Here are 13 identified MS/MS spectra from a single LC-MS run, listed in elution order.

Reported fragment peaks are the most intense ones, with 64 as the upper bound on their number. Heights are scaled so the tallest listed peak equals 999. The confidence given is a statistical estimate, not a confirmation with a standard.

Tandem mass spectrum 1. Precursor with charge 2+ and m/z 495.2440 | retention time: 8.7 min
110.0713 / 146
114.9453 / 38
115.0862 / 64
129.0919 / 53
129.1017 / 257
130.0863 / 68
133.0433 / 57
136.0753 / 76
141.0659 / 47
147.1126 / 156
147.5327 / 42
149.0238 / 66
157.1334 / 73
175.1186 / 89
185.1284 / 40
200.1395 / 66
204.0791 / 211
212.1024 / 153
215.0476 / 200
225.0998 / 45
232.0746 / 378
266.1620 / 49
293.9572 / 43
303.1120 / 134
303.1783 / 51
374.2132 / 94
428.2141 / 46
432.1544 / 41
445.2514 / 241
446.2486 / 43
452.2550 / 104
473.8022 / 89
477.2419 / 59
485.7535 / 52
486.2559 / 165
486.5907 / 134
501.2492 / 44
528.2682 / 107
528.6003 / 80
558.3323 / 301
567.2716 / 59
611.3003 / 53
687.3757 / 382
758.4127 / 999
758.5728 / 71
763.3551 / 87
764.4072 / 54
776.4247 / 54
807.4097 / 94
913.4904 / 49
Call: AC(cam)AEIAAQR (0.99)
Modifications: carbamidomethylation on C2; Elemental formula: C39H68N14O14S; Share of listed intensity explained: 51%; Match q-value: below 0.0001; From protein: E3 ubiquitin-protein ligase UBR4 (UBR4, Q5T4S7); Taxon: Homo sapiens; Precursor neutral mass: 988.473 Da
Interpreted peaks: 758.4127 [y7] | 687.3757 [y6] | 232.0746 [b2] | 558.3323 [y5] | 445.2514 [y4] | 204.0791 [a2] | 303.1120 [b3] | 374.2132 [y3] | 175.1186 [y1] | 157.1334 [int IA-CO] | 133.0433 [imm(C(cam))] | 303.1783 [y2] | 432.1544 [b4] | 185.1284 [int IA]

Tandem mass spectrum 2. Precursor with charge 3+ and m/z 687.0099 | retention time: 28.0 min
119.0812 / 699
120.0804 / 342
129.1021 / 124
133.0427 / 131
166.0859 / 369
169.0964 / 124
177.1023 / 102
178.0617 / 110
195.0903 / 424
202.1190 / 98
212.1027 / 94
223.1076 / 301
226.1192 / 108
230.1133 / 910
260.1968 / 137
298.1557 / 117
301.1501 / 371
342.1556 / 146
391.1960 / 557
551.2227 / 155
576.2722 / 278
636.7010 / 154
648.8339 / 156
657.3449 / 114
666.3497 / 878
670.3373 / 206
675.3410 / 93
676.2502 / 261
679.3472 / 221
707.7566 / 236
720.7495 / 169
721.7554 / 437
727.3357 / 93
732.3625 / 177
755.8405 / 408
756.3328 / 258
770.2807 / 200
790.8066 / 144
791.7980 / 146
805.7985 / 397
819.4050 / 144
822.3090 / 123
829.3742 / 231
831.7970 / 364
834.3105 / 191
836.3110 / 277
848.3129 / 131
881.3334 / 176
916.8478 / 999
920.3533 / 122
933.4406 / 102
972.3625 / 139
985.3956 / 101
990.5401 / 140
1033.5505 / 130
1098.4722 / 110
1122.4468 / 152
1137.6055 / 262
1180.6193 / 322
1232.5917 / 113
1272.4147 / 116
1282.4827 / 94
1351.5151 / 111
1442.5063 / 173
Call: WKPSQSLPTTNSGVSAQDR (0.90)
Modifications: none; Elemental formula: C87H139N27O31; Share of listed intensity explained: 7%; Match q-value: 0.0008; From protein: Enhancer of filamentation 1 (NEDD9, Q14511); Taxon: Homo sapiens; Precursor neutral mass: 2058.008 Da
Interpreted peaks: 576.2722 [y5] | 732.3625 [y7] | 819.4050 [y8] | 298.1557 [b2-NH3] | 1232.5917 [y12] | 933.4406 [y9] | 675.3410 [y6]

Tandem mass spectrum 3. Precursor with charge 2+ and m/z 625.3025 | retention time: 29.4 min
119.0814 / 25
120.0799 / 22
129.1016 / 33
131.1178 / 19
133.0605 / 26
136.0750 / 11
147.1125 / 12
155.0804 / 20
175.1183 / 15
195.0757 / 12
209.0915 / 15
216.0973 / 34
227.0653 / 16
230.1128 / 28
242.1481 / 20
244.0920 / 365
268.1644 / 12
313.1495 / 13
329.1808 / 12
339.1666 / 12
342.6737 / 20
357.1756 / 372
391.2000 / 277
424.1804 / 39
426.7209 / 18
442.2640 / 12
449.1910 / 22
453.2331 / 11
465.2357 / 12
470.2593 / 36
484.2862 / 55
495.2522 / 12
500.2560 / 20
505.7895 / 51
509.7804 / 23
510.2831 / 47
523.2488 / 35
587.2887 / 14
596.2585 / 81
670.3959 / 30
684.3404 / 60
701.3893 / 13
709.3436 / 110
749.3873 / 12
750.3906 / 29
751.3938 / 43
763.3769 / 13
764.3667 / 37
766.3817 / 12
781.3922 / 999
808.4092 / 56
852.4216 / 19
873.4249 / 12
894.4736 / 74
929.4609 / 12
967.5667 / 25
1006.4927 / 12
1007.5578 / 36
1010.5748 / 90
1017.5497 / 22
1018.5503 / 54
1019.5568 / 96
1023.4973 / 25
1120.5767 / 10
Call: EPSQVIFC(cam)NR (0.90)
Modifications: carbamidomethylation on C8; Elemental formula: C53H84N16O17S; Share of listed intensity explained: 11%; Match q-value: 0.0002; From protein: von Hippel-Lindau disease tumor suppressor (VHL, P40337); Taxon: Homo sapiens; Precursor neutral mass: 1248.590 Da
Interpreted peaks: 709.3436 [y5] | 596.2585 [y4] | 808.4092 [y6] | 424.1804 [b4-H2O] | 523.2488 [b5-H2O] | 1023.4973 [y8] | 120.0799 [imm(F)] | 449.1910 [y3] | 209.0915 [b2-H2O] | 175.1183 [y1]
Probable co-eluting peptide: DQLLPPSPNNR/2 at m/z 625.83, with 244.0920 [b2] | 357.1756 [b3] | 470.2593 [b4] | 500.2560 [y4] | 587.2887 [y5] | 684.3404 [y6] | 751.3938 [b7] | 781.3922 [y7] | 894.4736 [y8] | 1007.5578 [y9]

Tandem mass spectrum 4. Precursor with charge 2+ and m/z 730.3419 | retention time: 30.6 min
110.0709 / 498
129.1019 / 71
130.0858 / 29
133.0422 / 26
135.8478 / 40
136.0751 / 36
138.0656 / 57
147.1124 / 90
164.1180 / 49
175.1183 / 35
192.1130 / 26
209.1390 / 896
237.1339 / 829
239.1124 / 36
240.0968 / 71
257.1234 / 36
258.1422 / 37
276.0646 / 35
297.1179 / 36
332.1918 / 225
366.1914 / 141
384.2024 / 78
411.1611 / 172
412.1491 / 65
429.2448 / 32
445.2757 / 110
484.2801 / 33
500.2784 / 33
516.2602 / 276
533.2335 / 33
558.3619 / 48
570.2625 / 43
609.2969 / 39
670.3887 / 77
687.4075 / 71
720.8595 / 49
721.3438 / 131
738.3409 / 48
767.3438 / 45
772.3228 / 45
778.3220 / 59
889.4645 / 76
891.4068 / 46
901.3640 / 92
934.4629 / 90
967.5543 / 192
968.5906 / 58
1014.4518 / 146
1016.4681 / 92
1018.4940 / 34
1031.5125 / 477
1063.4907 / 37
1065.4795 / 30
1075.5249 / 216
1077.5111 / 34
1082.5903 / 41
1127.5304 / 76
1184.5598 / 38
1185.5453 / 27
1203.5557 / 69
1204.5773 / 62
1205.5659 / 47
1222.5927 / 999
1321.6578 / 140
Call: QQGDPPVEFATDR (0.99)
Modifications: none; Elemental formula: C62H94N18O23; Share of listed intensity explained: 20%; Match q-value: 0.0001; From protein: 1-phosphatidylinositol 4,5-bisphosphate phosphodiesterase gamma-2 (PLCG2, P16885); Taxon: Homo sapiens; Precursor neutral mass: 1458.669 Da
Interpreted peaks: 1031.5125 [y9] | 516.2602 [y9²⁺] | 411.1611 [b4-H2O] | 721.3438 [precursor-H2O²⁺] | 934.4629 [y8] | 240.0968 [b2-NH3] | 1203.5557 [y11] | 412.1491 [b4-NH3] | 738.3409 [y6] | 609.2969 [y5] | 257.1234 [b2] | 239.1124 [b2-H2O] | 297.1179 [b3-NH3] | 175.1183 [y1] | 1185.5453 [y11-H2O]

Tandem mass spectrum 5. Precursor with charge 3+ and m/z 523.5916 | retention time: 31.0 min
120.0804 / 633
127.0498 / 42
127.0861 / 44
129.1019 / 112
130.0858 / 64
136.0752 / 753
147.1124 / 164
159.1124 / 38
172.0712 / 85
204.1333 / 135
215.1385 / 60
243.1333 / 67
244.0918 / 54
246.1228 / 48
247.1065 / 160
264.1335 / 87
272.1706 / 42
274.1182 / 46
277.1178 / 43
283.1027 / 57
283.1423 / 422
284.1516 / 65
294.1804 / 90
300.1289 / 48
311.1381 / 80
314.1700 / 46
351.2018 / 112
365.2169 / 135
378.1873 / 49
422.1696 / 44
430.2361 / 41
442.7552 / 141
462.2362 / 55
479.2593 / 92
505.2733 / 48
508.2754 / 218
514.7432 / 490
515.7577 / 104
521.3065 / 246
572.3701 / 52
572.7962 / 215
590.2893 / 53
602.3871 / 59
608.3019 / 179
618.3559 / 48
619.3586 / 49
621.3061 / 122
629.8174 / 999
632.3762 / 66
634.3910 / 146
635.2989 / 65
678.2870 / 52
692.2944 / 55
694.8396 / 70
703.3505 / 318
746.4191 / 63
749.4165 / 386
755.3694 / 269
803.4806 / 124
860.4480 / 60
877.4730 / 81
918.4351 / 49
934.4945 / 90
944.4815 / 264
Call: YFNEMSAQGLRPR (0.99)
Modifications: none; Elemental formula: C68H105N21O20S; Share of listed intensity explained: 44%; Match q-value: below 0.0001; From protein: Coiled-coil domain-containing protein 6 (CCDC6, Q16204); Taxon: Homo sapiens; Precursor neutral mass: 1567.753 Da
Interpreted peaks: 629.8174 [y11²⁺] | 136.0752 [imm(Y)] | 120.0804 [imm(F)] | 283.1423 [a2] | 703.3505 [y12²⁺] | 508.2754 [y9²⁺] | 572.7962 [y10²⁺] | 442.7552 [y8²⁺] | 621.3061 [y11-NH3²⁺] | 311.1381 [b2] | 694.8396 [y12-NH3²⁺] | 244.0918 [int NE] | 272.1706 [y2]
Probable co-eluting peptide: QYFEQFGK/2 at m/z 523.75, with 147.1124 [y1] | 204.1333 [y2] | 351.2018 [y3] | 479.2593 [y4] | 608.3019 [y5] | 755.3694 [y6] | 918.4351 [y7]

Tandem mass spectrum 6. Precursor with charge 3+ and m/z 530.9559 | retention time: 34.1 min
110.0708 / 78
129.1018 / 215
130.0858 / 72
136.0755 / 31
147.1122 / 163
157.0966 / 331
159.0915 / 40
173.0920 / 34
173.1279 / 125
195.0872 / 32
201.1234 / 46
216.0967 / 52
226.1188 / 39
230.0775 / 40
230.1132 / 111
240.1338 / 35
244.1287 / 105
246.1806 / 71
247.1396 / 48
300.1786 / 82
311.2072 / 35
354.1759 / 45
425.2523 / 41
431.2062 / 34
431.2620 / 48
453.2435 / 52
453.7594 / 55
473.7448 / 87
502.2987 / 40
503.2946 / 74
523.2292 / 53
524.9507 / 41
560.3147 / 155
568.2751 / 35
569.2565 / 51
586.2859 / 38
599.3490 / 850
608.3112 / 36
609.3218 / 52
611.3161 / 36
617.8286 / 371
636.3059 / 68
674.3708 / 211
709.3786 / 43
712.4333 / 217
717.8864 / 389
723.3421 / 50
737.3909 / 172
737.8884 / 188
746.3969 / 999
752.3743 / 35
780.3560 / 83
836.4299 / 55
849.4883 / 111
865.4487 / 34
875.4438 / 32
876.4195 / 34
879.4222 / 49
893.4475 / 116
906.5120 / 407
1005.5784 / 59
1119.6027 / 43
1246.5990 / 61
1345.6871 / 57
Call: VGSLDNVGHLPAGGAVK (0.99)
Modifications: none; Elemental formula: C69H115N21O22; Share of listed intensity explained: 83%; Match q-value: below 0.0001; From protein: Microtubule-associated protein 4 (MAP4, P27816); Taxon: Homo sapiens; Precursor neutral mass: 1589.846 Da
Interpreted peaks: 746.3969 [y16²⁺] | 599.3490 [y7] | 906.5120 [y10] | 717.8864 [y15²⁺] | 617.8286 [y13²⁺] | 157.0966 [b2] | 712.4333 [y8] | 129.1018 [a2] | 674.3708 [y14²⁺] | 737.8884 [y16-NH3²⁺] | 737.3909 [y16-H2O²⁺] | 147.1122 [y1] | 560.3147 [y12²⁺] | 173.1279 [int SL-CO] | 849.4883 [y9] | 244.1287 [b3] | 300.1786 [y7²⁺] | 110.0708 [imm(H)] | 503.2946 [y11²⁺] | 130.0858 [y1-NH3] | 246.1806 [y2] | 1005.5784 [y11] | 1345.6871 [b15] | 453.7594 [y10²⁺] | 453.2435 [int PAGGAV] | 609.3218 [b13²⁺] | 569.2565 [b6-NH3] | 879.4222 [b9] | 431.2620 [y5] | 201.1234 [int SL] | 354.1759 [int PAGGA] | 709.3786 [y15-NH3²⁺] | 524.9507 [precursor-H2O³⁺] | 425.2523 [y9²⁺] | 230.0775 [int DN] | 502.2987 [y6] | 226.1188 [b3-H2O] | 586.2859 [b6] | 568.2751 [b6-H2O] | 195.0872 [int GH]

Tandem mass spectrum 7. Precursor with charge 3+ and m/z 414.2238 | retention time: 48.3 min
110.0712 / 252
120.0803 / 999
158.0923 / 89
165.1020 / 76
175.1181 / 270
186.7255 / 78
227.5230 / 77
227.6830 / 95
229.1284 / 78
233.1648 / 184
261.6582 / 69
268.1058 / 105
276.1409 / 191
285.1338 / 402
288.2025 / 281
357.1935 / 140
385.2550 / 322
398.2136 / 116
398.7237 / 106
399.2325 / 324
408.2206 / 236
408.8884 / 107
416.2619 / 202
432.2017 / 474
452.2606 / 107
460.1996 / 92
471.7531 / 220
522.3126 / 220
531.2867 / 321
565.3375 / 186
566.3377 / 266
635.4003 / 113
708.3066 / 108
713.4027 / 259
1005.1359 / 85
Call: QGIFC(cam)IHPLR (0.99)
Modifications: carbamidomethylation on C5; Elemental formula: C56H89N17O13S; Share of listed intensity explained: 44%; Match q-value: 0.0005; From protein: Polyamine-transporting ATPase 13A2 (ATP13A2, Q9NQ11); Taxon: Homo sapiens; Precursor neutral mass: 1239.650 Da
Interpreted peaks: 120.0803 [imm(F)] | 385.2550 [y3] | 288.2025 [y2] | 175.1181 [y1] | 110.0712 [imm(H)] | 408.2206 [precursor-H2O³⁺] | 471.7531 [y7²⁺] | 522.3126 [y4] | 398.2136 [y6²⁺] | 635.4003 [y5] | 158.0923 [a2] | 261.6582 [y4²⁺]

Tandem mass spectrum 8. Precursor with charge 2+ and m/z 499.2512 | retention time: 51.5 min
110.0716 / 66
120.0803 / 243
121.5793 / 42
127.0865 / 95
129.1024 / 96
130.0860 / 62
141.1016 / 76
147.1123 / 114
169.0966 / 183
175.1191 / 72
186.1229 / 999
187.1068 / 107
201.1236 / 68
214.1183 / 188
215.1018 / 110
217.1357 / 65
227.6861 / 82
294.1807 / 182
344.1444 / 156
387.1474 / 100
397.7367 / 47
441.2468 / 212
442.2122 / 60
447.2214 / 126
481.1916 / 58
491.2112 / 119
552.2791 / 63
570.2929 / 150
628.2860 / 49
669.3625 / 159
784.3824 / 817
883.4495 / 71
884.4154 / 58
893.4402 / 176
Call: NVDVEFFK (0.99)
Modifications: none; Elemental formula: C47H68N10O14; Share of listed intensity explained: 73%; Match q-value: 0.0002; From protein: Microtubule-associated protein 1B (MAP1B, P46821); Taxon: Homo sapiens; Precursor neutral mass: 996.488 Da
Interpreted peaks: 186.1229 [a2] | 784.3824 [y6] | 120.0803 [imm(F)] | 441.2468 [y3] | 214.1183 [b2] | 294.1807 [y2] | 669.3625 [y5] | 344.1444 [int DVE] | 570.2929 [y4] | 491.2112 [int DVEF] | 147.1123 [y1] | 215.1018 [int VD] | 187.1068 [int VD-CO] | 129.1024 [y1-H2O] | 883.4495 [y7] | 552.2791 [y4-H2O] | 130.0860 [y1-NH3]

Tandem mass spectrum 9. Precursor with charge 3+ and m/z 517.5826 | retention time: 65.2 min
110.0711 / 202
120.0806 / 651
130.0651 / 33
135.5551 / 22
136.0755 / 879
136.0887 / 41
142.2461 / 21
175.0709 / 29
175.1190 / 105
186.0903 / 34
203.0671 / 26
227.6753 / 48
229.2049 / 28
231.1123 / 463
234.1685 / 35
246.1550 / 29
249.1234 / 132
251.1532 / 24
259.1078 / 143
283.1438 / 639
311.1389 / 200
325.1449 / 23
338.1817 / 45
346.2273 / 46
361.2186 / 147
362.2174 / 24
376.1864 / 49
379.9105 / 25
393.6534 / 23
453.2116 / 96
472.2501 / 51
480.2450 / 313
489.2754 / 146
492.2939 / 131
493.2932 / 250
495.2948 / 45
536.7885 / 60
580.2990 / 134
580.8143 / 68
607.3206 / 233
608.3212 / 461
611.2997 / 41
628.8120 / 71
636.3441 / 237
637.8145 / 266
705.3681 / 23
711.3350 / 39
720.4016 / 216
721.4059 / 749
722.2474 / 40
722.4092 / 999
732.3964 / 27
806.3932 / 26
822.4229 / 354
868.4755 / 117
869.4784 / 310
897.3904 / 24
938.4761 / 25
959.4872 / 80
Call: EFDSLHWFQSVR (0.99)
Modifications: none; Elemental formula: C72H99N19O20; Share of listed intensity explained: 33%; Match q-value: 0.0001; From protein: WASH complex subunit 4 (WASHC4, Q2M389); Taxon: Homo sapiens; Precursor neutral mass: 1549.726 Da
Interpreted peaks: 120.0806 [imm(F)] | 822.4229 [y6] | 480.2450 [y7²⁺] | 637.8145 [y10²⁺] | 636.3441 [y5] | 110.0711 [imm(H)] | 361.2186 [y3] | 489.2754 [y4] | 259.1078 [b2-H2O] | 580.2990 [y9²⁺] | 249.1234 [a2] | 175.1190 [y1] | 453.2116 [int DSLH] | 959.4872 [y7] | 628.8120 [y10-H2O²⁺] | 536.7885 [y8²⁺] | 472.2501 [y4-NH3] | 338.1817 [int SLH] | 897.3904 [b7-H2O]

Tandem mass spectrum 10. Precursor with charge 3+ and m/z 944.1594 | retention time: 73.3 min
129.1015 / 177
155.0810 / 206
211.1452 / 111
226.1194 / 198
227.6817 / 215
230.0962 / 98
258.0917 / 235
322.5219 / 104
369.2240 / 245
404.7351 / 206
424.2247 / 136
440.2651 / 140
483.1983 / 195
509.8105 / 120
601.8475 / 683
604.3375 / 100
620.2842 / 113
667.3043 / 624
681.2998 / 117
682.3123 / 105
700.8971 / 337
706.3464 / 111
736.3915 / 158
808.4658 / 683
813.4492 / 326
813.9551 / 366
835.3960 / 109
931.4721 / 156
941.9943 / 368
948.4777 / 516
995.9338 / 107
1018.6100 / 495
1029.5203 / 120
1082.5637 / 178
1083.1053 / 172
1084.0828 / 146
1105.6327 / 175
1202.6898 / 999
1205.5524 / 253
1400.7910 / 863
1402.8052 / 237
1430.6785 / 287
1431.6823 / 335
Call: GASEGPPAPALPC(cam)PGAPTPSPLPTVAAPPR (0.90)
Modifications: carbamidomethylation on C13; Elemental formula: C126H200N34O38S; Share of listed intensity explained: 79%; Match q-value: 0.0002; From protein: Unconventional myosin-IXb (MYO9B, Q13459); Taxon: Homo sapiens; Precursor neutral mass: 2829.456 Da
Interpreted peaks: 1202.6898 [y12] | 1400.7910 [y14] | 601.8475 [y12²⁺] | 808.4658 [y8] | 667.3043 [b8] | 948.4777 [b11] | 1018.6100 [y10] | 941.9943 [y19²⁺] | 813.9551 [y17²⁺ 13C] | 700.8971 [y14²⁺] | 1431.6823 [b16 13C] | 813.4492 [y17²⁺] | 1430.6785 [b16] | 1205.5524 [b13] | 369.2240 [y3] | 258.0917 [int PC(cam)] | 155.0810 [int GP] | 404.7351 [y8²⁺] | 226.1194 [int PGA] | 483.1983 [int PC(cam)PGA] | 1105.6327 [y11] | 440.2651 [y4] | 509.8105 [y10²⁺] | 211.1452 [int LP] | 835.3960 [b10] | 230.0962 [int PC(cam)-CO]

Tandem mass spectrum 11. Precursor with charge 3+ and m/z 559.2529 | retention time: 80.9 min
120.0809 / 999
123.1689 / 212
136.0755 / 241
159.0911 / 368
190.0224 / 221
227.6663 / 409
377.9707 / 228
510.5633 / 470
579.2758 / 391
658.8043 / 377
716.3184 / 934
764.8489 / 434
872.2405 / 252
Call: FPDWLDHWMLC(cam)R (0.90)
Modifications: carbamidomethylation on C11; Elemental formula: C78H106N20O18S2; Share of listed intensity explained: 63%; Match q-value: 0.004; From protein: Metalloreductase STEAP4 (STEAP4, Q687X5); Taxon: Homo sapiens; Precursor neutral mass: 1674.737 Da
Interpreted peaks: 120.0809 [imm(F)] | 716.3184 [y10²⁺] | 764.8489 [y11²⁺] | 579.2758 [y4] | 658.8043 [y9²⁺] | 159.0911 [imm(W)]

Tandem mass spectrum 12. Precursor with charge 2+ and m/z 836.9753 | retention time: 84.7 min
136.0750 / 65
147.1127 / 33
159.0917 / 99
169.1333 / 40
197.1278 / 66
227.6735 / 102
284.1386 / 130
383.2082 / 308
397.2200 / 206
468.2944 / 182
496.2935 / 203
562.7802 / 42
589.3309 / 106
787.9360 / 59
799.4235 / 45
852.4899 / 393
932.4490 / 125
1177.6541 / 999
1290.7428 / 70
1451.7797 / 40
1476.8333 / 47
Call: VPWIPLDPLAPDLAR (0.90)
Modifications: none; Elemental formula: C80H125N19O20; Share of listed intensity explained: 85%; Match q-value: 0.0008; From protein: Bifunctional peptidase and (3S)-lysyl hydroxylase JMJD7 (JMJD7, P0C870); Taxon: Homo sapiens; Precursor neutral mass: 1671.936 Da
Interpreted peaks: 1177.6541 [y11] | 852.4899 [y8] | 383.2082 [b3] | 397.2200 [int PWI] | 496.2935 [b4] | 468.2944 [a4] | 284.1386 [int PW] | 589.3309 [y11²⁺] | 159.0917 [imm(W)] | 1290.7428 [y12] | 197.1278 [b2] | 1476.8333 [y13] | 169.1333 [a2]

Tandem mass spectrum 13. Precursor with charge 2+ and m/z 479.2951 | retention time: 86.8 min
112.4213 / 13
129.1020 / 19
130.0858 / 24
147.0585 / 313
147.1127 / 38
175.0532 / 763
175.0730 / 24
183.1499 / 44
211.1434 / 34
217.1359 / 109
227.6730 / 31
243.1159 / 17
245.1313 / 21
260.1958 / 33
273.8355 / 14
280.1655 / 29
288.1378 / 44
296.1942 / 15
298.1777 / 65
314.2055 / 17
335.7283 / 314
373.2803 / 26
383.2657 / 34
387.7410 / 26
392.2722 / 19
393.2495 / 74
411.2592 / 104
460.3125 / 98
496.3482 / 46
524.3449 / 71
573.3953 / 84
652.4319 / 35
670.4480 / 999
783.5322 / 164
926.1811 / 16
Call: RNNISILK (0.90)
Modifications: none; Elemental formula: C41H76N14O12; Share of listed intensity explained: 9%; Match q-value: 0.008; From protein: Metastasis-associated in colon cancer protein 1 (MACC1, Q6ZN28); Taxon: Homo sapiens; Precursor neutral mass: 956.576 Da
Interpreted peaks: 460.3125 [y4] | 573.3953 [y5] | 147.1127 [y1] | 260.1958 [y2] | 373.2803 [y3] | 130.0858 [y1-NH3] | 129.1020 [y1-H2O]

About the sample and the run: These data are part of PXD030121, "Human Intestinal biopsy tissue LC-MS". Derived from Homo sapiens. Proteins were digested with trypsin. The instrument was Orbitrap Exploris 480, and the fragmentation method was HCD.